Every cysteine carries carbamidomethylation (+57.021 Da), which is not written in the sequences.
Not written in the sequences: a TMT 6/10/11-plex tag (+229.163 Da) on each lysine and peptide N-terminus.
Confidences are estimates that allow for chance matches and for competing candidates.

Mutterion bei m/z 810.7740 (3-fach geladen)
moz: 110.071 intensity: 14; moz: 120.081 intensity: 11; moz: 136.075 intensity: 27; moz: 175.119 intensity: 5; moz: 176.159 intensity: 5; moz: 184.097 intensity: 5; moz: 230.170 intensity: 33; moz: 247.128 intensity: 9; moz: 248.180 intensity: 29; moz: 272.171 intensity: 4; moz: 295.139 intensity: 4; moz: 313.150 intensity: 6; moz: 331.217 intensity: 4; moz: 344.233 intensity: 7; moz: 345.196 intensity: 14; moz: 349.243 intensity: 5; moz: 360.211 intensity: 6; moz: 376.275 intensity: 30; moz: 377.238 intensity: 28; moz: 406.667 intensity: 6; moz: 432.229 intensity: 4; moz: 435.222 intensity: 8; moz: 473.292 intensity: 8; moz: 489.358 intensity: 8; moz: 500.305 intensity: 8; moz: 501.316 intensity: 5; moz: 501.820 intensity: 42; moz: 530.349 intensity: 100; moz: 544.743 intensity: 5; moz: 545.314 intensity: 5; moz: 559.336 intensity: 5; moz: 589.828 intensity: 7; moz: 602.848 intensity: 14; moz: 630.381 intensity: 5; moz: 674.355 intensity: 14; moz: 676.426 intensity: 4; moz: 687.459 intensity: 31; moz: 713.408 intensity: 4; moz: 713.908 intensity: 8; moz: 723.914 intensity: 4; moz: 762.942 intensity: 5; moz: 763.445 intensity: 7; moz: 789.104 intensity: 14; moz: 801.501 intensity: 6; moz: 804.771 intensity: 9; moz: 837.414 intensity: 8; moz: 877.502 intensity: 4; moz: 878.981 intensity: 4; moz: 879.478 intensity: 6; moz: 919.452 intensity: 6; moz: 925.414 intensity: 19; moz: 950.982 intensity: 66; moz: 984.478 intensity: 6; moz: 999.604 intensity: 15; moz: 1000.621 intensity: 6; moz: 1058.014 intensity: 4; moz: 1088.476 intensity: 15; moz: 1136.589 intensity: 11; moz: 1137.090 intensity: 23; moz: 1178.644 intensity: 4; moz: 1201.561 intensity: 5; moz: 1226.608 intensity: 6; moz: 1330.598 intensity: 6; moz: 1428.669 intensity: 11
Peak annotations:
y1	376.275
y3	530.349
y5^2	501.820
y6^2	559.336
y7^2	602.848
y9^2	723.914
y11^2	878.981
b1	345.196
b2	432.229
b3	545.314
b4	674.355
b5	837.414
b6	984.478
b8	1226.608
b10	1428.669
b12^2	950.982
precursor-H2O^3	804.771
internal-DK	473.292
F immonium	120.081
Y immonium	136.075
whole tag	230.170
y11^2 13C	879.478
Peptide: DSLEYFLESDKDPGK
Confidence in the match: very high
Alternatives: none found
Chemical formula: C101[13C]12H175N20[15N]3O35
Theoretical neutral mass: 2429.2935 Da
Error: +2.8 ppm
Intensity explained: 53%
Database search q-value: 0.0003
Observed mass: 2429.300 Da
Order not fixed by the main ion series: L7-E8, K11-D12, P13-G14

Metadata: Sample organism: Oceanidesulfovibrio marinus. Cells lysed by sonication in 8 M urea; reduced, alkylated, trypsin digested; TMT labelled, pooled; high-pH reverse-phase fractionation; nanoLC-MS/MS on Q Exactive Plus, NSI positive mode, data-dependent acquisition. Cleavage enzyme: trypsin. Data were collected with HCD fragmentation on Q Exactive Plus.